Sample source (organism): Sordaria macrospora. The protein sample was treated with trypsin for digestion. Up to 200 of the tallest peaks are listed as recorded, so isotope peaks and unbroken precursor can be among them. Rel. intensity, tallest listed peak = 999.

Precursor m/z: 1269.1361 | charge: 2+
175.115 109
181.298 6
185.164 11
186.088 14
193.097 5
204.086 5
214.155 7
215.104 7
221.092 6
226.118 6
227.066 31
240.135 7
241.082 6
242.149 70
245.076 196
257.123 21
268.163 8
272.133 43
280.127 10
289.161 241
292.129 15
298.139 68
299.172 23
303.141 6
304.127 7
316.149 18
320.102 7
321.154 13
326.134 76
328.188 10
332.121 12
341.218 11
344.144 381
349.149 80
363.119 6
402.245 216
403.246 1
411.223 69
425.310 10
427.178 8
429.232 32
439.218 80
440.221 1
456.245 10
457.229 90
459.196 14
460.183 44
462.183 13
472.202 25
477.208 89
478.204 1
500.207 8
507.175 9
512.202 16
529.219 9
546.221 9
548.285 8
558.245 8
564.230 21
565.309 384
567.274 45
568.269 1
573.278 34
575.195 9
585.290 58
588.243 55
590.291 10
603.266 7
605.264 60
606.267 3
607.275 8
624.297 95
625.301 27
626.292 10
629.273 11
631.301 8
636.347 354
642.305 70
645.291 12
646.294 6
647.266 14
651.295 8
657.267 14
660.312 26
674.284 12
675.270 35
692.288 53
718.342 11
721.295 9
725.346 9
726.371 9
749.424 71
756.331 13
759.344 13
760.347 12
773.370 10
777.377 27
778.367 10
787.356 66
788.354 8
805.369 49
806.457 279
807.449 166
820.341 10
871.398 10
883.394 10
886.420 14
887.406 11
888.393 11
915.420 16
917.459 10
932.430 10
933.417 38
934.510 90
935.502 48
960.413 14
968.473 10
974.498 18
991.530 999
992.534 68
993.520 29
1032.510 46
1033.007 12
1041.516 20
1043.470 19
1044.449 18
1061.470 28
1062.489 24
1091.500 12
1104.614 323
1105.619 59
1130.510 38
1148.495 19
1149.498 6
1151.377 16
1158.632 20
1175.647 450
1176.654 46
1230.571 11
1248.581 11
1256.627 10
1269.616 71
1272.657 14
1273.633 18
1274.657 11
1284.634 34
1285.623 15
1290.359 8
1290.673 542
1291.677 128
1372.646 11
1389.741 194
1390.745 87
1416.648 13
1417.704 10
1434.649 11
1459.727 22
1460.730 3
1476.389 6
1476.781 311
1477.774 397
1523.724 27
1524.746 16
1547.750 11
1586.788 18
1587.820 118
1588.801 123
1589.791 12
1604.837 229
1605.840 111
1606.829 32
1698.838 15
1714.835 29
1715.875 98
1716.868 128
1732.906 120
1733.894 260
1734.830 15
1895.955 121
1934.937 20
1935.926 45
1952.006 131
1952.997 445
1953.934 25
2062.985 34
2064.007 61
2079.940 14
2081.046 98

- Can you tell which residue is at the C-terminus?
  Arginine (R).

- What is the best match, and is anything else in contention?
  EDVIQGYQQSVDALGQGLAYINR
Probability: 99%
Other possibilities: none

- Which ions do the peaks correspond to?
  175.12	y1
289.16	y2
402.25	y3
565.31	y4
636.35	y5
749.42	y6
806.46	y7
934.51	y8
991.53	y9
1104.61	y10
1175.65	y11
1290.67	y12
1389.74	y13
1476.78	y14
1604.84	y15
1732.91	y16
1895.96	y17
1953.00	y18
2081.05	y19
245.08	b2
344.14	b3
457.23	b4
585.29	b5
642.31	b6
805.37	b7
933.42	b8
1061.47	b9
272.13	y2-NH3
548.29	y4-NH3
974.50	y9-NH3
1158.63	y11-NH3
1272.66	y12-H2O
1273.63	y12-NH3
1459.73	y14-NH3
1587.82	y15-NH3
1715.88	y16-NH3
1934.94	y18-H2O
1935.93	y18-NH3
968.47	y18-NH3++
2064.01	y19-NH3
1032.51	y19-NH3++
227.07	b2-H2O
326.13	b3-H2O
439.22	b4-H2O
567.27	b5-H2O
568.27	b5-NH3
624.30	b6-H2O
787.36	b7-H2O
915.42	b8-H2O
1043.47	b9-H2O
1044.45	b9-NH3
1130.51	b10-H2O
1230.57	b11-NH3
316.15	a3
429.23	a4
777.38	a7
186.09	int(QG)
193.10	int(GY-CO)
214.16	int(IQ-CO)
215.10	int(DV)
221.09	int(GY)
242.15	int(IQ)
257.12	int(QQ)
292.13	int(YQ)
299.17	int(IQG)
328.19	int(DVI)
341.22	int(VIQ)
349.15	int(QGY)
456.25	int(DVIQ)
477.21	int(QGYQ)
403.25	y3 M+1
440.22	b4-H2O M+1
625.30	b6-H2O M+1
788.35	b7-H2O M+1
992.53	y9 M+1
1033.01	y19-NH3++ M+1
1105.62	y10 M+1
1176.65	y11 M+1
1291.68	y12 M+1
1390.75	y13 M+1
1460.73	y14-NH3 M+1
1477.77	y14 M+1
1605.84	y15 M+1
1716.87	y16-NH3 M+1

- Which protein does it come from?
  DUF676 domain-containing protein (SMACR_07853, A0A8S8ZFI6), residues 251 to 273.

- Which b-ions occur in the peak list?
  b2, b3, b4, b5, b6, b7, b8 and b9.